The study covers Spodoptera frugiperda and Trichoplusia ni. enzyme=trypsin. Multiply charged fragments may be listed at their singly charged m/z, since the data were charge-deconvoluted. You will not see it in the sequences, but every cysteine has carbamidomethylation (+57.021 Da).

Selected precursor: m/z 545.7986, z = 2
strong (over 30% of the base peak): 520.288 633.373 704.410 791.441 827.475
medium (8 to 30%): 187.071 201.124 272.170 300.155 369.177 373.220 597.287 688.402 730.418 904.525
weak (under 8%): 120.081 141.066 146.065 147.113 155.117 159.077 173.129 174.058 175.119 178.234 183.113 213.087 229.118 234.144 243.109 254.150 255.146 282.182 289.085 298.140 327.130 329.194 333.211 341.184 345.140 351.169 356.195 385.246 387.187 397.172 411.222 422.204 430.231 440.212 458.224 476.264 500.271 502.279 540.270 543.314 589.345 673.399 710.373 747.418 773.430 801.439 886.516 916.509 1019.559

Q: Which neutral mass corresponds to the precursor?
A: The expression (m/z − 1.00728) × 2 evaluates to 1089.583 Da.

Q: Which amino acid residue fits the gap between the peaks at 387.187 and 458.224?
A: Between the peaks lies a gap of 71.037, matching alanine (A), for which the residue mass is 71.037.

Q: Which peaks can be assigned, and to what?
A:
175.119	y1 +R
272.170	y2 +P
373.220	y3 +T
520.288	y4 +F
633.373	y5 +L
704.410	y6 +A
791.441	y7 +S
904.525	y8 +L
1019.559	y9 +D
187.071	b2 +AD
300.155	b3 +L
387.187	b4 +S
458.224	b5 +A
255.146	y2-NH3
356.195	y3-NH3
502.279	y4-H2O
773.430	y7-H2O
886.516	y8-H2O
369.177	b4-H2O
440.212	b5-H2O
159.077	a2
430.231	a5
173.129	int. LS-CO
183.113	int. LS-H2O
201.124	int. LS
229.118	int. DL
385.246	int. LSAL
120.081	immonium F

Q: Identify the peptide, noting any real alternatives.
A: ADLSALFTPR
How sure: near certain